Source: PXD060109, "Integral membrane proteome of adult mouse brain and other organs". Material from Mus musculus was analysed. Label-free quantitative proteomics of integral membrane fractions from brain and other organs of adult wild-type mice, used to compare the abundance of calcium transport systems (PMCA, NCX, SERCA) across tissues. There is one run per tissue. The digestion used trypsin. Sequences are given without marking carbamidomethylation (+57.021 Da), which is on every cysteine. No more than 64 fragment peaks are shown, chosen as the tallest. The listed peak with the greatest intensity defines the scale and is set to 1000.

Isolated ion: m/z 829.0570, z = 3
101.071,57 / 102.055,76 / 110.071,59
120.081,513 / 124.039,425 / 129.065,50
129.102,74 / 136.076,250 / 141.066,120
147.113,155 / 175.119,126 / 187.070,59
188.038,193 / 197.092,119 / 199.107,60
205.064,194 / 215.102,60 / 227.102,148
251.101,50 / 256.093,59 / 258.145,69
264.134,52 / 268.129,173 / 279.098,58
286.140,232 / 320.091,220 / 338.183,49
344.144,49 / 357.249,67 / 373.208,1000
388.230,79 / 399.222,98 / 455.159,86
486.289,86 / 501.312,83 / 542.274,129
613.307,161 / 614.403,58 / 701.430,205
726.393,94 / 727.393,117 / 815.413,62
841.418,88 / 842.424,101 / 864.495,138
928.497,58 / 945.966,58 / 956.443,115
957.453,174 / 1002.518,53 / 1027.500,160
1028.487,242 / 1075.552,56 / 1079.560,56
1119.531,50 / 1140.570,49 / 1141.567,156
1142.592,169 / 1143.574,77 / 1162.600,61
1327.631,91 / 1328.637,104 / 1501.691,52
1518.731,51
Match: GM[Oxidation]DYLFSQHDLSFLDDVIPEK
Probability: 90%
Monoisotopic mass: 2484.1519 Da; Intensity explained: 38%; Bond coverage: 8 of 20; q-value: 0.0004; Precursor neutral mass: 2484.149 Da
Identified fragments:
y1: 147.113
y3: 373.208
y4: 486.289
y7: 815.413
y8: 928.497
y10: 1162.600
b2: 205.064
b3: 320.091
y1-H2O: 129.102
y2-H2O: 258.145
b2-CH4SO: 141.066
b3-CH4SO: 256.093
int LDD: 344.144
Imm-Q: 101.071
Imm-E: 102.055
Imm-H: 110.071
Imm-F: 120.081
Imm-Y: 136.076
Likely also present: QYEMDSQFQGELADDLAGFYR [z=3] - y1 175.119, y2 338.183, y4 542.274, y5 613.307, y6 726.393, y7 841.418, y8 956.443, y10 1140.570